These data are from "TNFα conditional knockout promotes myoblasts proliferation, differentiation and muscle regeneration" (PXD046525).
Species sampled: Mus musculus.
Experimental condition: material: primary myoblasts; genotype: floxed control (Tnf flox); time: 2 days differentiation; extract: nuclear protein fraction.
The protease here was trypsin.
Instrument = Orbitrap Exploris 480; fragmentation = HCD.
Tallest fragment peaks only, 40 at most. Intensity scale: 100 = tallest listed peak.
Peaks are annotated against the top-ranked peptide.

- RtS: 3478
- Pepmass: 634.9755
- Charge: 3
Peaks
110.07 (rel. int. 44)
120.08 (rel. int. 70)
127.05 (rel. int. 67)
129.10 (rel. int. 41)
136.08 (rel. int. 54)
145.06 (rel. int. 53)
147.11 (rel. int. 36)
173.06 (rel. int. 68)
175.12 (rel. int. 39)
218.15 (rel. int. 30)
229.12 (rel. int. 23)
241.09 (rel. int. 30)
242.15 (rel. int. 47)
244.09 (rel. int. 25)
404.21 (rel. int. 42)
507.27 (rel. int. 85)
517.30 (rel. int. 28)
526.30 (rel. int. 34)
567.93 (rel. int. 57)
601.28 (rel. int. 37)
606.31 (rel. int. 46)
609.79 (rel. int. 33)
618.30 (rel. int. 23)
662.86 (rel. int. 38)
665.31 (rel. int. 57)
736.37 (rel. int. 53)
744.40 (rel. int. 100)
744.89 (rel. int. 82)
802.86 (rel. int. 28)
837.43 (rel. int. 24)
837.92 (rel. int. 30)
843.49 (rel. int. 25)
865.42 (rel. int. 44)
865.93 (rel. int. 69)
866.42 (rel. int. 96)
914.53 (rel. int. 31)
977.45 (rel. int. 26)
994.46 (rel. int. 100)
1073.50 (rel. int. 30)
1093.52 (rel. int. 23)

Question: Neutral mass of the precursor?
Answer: 1901.905 Da [(m/z − 1.00728) × 3].

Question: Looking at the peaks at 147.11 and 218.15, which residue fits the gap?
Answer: Here the gap is 71.04, a match for alanine (A) with its residue mass of 71.04.

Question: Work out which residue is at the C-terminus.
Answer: The residue is lysine (K).

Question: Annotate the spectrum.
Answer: y1 at 147.11, y2 at 218.15, y4 at 404.21, y5 at 517.30, y8 at 843.49, y9 at 914.53, y10²⁺ at 526.30, y11²⁺ at 606.31, y12²⁺ at 662.86, y15²⁺ at 837.43, y16²⁺ at 865.93, b2 at 173.06, y1-H2O at 129.10, a2 at 145.06, int(GGE) at 244.09, Imm-H at 110.07, Imm-Y at 136.08, y15²⁺ 13C at 837.92, y16²⁺ 13C at 866.42

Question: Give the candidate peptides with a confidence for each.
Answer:
1. GDGGEYLC(+57.02)HAVNIIGEAK [near certain]

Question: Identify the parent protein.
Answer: Isoform 3 of Titin (Ttn, A2ASS6-3), residues 5152 to 5169 (not unique: other genes encoding it, 1).

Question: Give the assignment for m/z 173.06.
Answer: m/z 173.06: b2, the first 2 residues (GD), charge 1+.

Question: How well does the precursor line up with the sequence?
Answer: The computed m/z is 634.9720; the error is therefore +5.5 ppm.